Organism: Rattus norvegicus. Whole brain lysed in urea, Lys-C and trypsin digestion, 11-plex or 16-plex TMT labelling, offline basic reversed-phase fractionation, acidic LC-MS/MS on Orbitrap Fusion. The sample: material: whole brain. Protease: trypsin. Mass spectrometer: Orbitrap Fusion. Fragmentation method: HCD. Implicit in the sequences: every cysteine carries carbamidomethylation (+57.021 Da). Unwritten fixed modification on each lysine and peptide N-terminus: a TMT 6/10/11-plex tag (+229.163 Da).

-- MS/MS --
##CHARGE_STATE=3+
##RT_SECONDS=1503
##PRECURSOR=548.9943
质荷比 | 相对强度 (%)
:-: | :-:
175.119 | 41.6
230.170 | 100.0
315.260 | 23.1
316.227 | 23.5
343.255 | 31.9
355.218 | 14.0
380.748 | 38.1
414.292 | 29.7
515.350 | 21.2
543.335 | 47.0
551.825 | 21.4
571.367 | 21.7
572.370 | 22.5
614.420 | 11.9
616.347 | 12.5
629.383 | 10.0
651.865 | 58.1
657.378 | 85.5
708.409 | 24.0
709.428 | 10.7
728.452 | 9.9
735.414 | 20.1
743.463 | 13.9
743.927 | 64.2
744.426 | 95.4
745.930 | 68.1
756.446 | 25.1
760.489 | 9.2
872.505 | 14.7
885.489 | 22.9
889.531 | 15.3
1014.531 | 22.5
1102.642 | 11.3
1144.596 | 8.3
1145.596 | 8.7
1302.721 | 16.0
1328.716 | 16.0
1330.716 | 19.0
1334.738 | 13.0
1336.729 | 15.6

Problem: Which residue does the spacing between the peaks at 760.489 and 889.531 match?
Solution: The two peaks differ by 129.042; this matches glutamate (E), residue mass 129.043.

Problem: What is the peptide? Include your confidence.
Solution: IAENVEEVKR, 99%

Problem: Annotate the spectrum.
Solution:
ion	m/z
y1	175.119
whole tag	230.170
a1	315.260
y3^2	316.227
b1	343.255
y4^2	380.748
b2	414.292
y2-NH3	515.350
b3	543.335
y7^2	551.825
y3-NH3	614.420
y8^2	616.347
a4	629.383
y9^2	651.865
b4	657.378
a5	728.452
y4-NH3	743.463
b5	756.446
y4	760.489
y5-NH3	872.505
b6	885.489
y5	889.531
b7	1014.531
y7	1102.642
y9	1302.721

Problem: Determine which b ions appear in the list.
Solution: b1, b2, b3, b4, b5, b6 and b7.